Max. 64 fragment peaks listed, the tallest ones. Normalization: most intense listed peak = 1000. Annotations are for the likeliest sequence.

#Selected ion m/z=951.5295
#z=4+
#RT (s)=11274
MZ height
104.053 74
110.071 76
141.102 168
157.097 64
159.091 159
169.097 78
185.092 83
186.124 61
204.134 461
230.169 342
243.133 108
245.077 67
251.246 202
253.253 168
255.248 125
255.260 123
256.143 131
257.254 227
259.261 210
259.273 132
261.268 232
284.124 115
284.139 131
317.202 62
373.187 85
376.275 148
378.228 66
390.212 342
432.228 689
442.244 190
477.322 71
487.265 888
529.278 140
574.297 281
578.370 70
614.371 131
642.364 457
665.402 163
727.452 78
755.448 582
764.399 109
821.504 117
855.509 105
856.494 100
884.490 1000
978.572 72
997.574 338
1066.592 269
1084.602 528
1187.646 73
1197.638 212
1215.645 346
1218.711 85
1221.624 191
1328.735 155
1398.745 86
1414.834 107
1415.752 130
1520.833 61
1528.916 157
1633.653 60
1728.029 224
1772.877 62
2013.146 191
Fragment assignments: 376.275: y1, 477.322: y2, 578.370: y3, 665.402: y4, 1221.624: y9, 764.399: b4, 1218.711: b6, 1414.834: b8, 1728.029: b11, 978.572: b13(2+), 2013.146: b14, 855.509: b11-H2O(2+), 159.091: imm. W, 230.169: cleaved tag
Peptide matches:
#1 [+229.1629]-EIYEPK[+229.1629]PVLLSVEGIDEVIPADSWSTTK[+229.1629] (prob. 90%)
PTMs: a TMT 6/10/11-plex tag on the N-terminus, a TMT 6/10/11-plex tag on K6 and a TMT 6/10/11-plex tag on K28
Chemical formula: C166[13C]12H283N34[15N]3O53
Protein: long-chain-fatty-acid--CoA ligase (MGAL_10B048638, A0A8B6BSQ7)
Neutral mass: 3802.089 Da

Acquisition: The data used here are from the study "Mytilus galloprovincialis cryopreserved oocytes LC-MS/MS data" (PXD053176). organism=Mytilus galloprovincialis. Sample conditions: material: oocytes; multiplexed conditions: seawater control, DMSO 1.5 M, ethylene glycol 1.5 M, each cryoprotectant with flash freezing or monitored slow freezing; fraction: 5. Protease used: trypsin. The experiment used LTQ Orbitrap Elite as its mass spectrometer.